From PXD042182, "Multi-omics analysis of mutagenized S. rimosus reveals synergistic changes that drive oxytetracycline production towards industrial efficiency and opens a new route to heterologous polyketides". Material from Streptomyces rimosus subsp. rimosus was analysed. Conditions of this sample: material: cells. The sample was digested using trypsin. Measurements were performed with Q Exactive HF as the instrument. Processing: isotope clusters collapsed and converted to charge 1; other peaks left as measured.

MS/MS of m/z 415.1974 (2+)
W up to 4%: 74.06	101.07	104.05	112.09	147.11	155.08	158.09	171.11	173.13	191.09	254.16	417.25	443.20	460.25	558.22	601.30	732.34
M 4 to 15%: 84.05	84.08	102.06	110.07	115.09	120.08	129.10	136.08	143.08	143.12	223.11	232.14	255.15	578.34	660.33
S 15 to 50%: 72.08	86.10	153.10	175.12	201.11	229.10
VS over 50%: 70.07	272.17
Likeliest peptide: PMVDDPR (95%)
Mods: none | Molecular formula: C34H56N10O12S | Protein: Decarbamoylnovobiocin carbamoyltransferase (novN, A0ABY3YVV6) | Organism: Streptomyces rimosus | Stretches of unproven order: V3-D4
Matched peaks:
- y2, 272.17
- imm. P, 70.07
- y1, 175.12
- a2, 201.11
- imm. V, 72.08
- b2, 229.10
- y2-NH3, 255.15
- b5, 558.22
- y6, 732.34
- y1-NH3, 158.09
- imm. R-NH3, 112.09
- y2-H2O, 254.16
- imm. M, 104.05
- b4, 443.20
- y5, 601.30